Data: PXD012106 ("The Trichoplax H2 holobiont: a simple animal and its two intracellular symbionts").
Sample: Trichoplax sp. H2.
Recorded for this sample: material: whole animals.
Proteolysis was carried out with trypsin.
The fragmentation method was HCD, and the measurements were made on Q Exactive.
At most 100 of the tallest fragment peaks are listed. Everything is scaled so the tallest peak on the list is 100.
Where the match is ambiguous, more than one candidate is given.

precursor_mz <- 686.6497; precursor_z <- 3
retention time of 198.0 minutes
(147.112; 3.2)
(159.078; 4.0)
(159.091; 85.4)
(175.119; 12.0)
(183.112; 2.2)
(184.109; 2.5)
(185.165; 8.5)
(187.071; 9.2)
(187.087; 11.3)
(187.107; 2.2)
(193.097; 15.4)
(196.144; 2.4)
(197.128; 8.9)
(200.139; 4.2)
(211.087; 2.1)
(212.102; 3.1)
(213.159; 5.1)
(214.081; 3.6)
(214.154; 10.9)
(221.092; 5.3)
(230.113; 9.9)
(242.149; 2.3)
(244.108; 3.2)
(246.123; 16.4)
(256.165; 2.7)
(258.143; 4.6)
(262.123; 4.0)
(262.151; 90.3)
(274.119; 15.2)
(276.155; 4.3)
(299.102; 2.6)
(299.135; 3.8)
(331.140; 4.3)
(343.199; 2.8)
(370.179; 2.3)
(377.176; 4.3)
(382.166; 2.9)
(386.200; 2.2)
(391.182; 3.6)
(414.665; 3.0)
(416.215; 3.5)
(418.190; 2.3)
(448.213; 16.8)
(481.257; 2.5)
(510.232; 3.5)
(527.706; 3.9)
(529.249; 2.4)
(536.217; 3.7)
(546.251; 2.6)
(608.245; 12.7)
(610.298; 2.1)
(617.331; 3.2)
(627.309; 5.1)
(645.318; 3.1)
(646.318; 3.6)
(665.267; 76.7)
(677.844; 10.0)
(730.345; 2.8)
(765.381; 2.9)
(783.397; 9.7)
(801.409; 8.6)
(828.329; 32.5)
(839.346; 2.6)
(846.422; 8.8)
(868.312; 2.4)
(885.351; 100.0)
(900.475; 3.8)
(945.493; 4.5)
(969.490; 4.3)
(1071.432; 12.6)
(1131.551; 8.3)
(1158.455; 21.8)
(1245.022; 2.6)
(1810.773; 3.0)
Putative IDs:
* AGTSTQVGVVSWGYGC[Carbamidomethyl]ADSR	99%
Bond coverage: 15 of 19; Source protein: Peptidase S1 domain-containing protein (TRIADDRAFT_63128, B3S5K1); Protein positions: 225-244; Residues whose order the peaks leave open: A1-T3, S4-T5, G8-V9
Assignments: 885.35 (y8), 262.15 (y2), 159.09 (immonium W), 665.27 (y6), 828.33 (y7), 1158.46 (y10), 448.21 (y4), 246.12 (int(SW-CO)), 193.10 (int(GY-CO)), 274.12 (int(SW)), 608.25 (y5), 1071.43 (y9), 175.12 (y1), 230.11 (b3), 783.40 (b9-H2O), 187.07 (int(AD)), 801.41 (b9), 221.09 (int(GY)), 627.31 (b7-H2O), 331.14 (int(SWG)), 377.18 (y3), 969.49 (b11-H2O), 159.08 (int(GT)), 527.71 (y9-NH3++), 299.14 (b4-H2O), 900.48 (b10), 536.22 (y9++), 416.22 (int(STQV)), 244.11 (int(WG)), 645.32 (b7), 212.10 (b3-H2O), 414.67 (y7++), 343.20 (int(GVVS)), 256.17 (int(VGV)), 546.25 (b6), 418.19 (b5), 187.11 (int(VS)), 386.20 (int(TQVG))